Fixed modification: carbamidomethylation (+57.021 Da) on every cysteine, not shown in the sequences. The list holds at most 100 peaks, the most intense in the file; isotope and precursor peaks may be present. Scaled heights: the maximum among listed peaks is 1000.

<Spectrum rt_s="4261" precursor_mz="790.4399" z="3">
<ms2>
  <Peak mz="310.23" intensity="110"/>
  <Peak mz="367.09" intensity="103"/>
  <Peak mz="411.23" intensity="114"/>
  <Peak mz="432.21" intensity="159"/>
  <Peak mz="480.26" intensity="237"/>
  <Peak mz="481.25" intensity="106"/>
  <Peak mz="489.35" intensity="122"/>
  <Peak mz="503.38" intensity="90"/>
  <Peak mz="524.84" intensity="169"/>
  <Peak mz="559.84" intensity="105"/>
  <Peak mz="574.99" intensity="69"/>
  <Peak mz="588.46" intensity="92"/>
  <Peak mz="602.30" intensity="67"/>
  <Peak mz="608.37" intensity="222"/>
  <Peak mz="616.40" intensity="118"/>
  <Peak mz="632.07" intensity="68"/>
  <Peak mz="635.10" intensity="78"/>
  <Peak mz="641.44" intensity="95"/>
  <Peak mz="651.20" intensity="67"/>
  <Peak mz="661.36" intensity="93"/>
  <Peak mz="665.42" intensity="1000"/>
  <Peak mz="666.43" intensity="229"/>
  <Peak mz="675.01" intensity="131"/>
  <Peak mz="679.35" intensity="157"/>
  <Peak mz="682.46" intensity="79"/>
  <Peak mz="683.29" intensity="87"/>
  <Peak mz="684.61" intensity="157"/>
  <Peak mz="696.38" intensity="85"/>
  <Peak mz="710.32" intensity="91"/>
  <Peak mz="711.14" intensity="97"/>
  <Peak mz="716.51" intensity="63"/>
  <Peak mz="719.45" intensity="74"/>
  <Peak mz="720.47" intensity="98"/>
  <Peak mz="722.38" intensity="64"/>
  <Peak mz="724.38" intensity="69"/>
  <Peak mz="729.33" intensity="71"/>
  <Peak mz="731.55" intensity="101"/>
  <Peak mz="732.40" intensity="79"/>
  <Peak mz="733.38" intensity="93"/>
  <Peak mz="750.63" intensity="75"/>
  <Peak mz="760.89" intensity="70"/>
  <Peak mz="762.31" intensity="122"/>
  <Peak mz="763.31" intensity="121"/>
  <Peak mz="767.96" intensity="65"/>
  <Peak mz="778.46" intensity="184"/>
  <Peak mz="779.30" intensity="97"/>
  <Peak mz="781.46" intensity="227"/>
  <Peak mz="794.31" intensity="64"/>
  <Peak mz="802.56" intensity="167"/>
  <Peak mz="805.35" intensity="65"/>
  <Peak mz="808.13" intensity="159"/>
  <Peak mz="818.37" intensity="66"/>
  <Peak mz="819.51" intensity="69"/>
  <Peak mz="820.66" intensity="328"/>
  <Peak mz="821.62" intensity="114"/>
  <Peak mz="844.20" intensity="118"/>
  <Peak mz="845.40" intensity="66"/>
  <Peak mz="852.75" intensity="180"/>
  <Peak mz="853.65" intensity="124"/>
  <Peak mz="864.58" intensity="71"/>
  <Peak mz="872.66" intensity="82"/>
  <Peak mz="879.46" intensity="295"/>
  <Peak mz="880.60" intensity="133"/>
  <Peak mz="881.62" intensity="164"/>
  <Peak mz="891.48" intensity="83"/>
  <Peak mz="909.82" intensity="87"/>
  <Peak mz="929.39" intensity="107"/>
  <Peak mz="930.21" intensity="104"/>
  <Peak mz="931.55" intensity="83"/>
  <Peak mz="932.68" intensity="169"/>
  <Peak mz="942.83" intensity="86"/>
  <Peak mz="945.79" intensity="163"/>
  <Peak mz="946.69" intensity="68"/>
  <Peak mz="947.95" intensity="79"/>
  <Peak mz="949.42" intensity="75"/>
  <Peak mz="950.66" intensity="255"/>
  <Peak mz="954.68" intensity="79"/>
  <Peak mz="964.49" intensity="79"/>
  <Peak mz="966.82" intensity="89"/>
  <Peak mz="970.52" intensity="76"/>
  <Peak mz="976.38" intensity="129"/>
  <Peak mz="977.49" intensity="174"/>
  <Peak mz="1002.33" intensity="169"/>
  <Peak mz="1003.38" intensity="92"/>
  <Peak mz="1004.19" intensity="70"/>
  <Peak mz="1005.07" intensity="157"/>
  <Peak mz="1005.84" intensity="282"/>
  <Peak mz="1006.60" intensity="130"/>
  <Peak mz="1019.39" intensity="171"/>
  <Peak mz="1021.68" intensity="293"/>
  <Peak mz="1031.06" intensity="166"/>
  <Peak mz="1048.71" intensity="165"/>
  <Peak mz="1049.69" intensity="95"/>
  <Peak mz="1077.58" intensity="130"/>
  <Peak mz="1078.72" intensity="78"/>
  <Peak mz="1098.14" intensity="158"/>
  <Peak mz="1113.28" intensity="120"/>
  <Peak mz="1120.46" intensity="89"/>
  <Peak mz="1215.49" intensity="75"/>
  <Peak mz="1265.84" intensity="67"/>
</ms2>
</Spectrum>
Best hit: MHVIVVGAGLAGSGVAATLGQLGYK
Reliability: 99%
Also possible: n/a
Modifications: none
Chemical formula: C106H177N29O30S
Monoisotopic mass: 2368.2937 Da
Precursor error: +1.8 ppm
Intensity explained: 38%
Backbone bonds with an ion: 13 of 24
Source protein: Succinate dehydrogenase (sdhA, A0A9X5LTU8)
Protein positions: 47-71
Observed mass: 2368.298 Da
Stretches of unproven order: M1-V6, G7-G9, G12-V15, Y24-K25
Fragment matches: {"310.23": "y2", "367.09": "y3", "480.26": "y4", "489.35": "b10^2", "524.84": "b11^2", "608.37": "y5", "661.36": "y14^2 or b6-18", "665.42": "y6", "666.43": "y6 M+1", "675.01": "b15^2", "679.35": "b6", "710.32": "b16^2", "778.46": "y7", "779.30": "y7 M+1", "864.58": "b9", "879.46": "y8", "880.60": "y8 M+1", "881.62": "b20^2", "945.79": "b21^2", "950.66": "y9", "977.49": "b10", "1002.33": "b22^2", "1021.68": "y10", "1048.71": "b11", "1049.69": "b11 M+1"}

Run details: The origin of the sample is Cutibacterium granulosum DSM 20700. Protease for the digest: trypsin. Peptides were fragmented with CID and the spectra were recorded on Orbitrap Fusion Lumos. Fragment masses are of low resolution, good to about 0.5 m/z.